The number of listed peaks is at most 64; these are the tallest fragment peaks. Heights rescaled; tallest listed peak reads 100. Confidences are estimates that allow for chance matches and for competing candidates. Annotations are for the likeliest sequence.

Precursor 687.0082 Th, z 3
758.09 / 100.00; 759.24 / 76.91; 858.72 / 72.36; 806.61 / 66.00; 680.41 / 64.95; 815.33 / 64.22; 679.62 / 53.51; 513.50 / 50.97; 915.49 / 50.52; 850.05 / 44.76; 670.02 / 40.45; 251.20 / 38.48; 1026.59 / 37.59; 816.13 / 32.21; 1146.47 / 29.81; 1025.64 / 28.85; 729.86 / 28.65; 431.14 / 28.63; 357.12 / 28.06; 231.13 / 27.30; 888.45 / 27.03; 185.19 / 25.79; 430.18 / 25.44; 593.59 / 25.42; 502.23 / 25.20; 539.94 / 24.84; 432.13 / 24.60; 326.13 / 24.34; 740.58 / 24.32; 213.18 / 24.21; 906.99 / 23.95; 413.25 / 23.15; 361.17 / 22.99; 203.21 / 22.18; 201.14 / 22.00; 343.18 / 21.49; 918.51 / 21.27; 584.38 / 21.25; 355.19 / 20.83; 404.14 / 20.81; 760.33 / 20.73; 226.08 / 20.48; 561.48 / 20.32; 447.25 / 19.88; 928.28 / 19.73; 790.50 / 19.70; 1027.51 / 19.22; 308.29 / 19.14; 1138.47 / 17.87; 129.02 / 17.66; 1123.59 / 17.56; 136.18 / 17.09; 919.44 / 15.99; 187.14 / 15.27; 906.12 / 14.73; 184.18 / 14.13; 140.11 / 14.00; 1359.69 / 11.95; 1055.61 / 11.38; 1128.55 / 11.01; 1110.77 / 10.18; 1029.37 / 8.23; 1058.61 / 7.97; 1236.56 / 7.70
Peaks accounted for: 502.23 is y4+, 888.45 is y8+, 1025.64 is y9+ +H, 513.50 is y9++, 1138.47 is y10+ +L, 729.86 is y13++ +VGY, 758.09 is y14++ +G, 815.33 is y15++ +N, 858.72 is y16++ +S, 231.13 is b2+ +ET, 431.14 is b4+ +LS, 906.12 is y17-H2O++, 213.18 is b2-H2O+, 326.13 is b3-H2O+, 413.25 is b4-H2O+, 584.38 is b6-H2O+, 203.21 is y3++ or a2+, 679.62 is b13++ or y12++, 136.18 is imm Y
Peptide candidates:
1) ETLSNGVGYLHEGLSPTER | confident, 99%
Chemical formula: C88H139N25O32; Calculated mass: 2058.0018 Da; Explained intensity: 37%; Precursor neutral mass: 2058.003 Da

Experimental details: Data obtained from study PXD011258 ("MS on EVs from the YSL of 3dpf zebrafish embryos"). Sample origin: Danio rerio. Recorded for this sample: material: extracellular vesicles. The digesting enzyme was trypsin. Fragmentation: HCD; instrument: LTQ Orbitrap. Fragment tolerance: 0.5 m/z.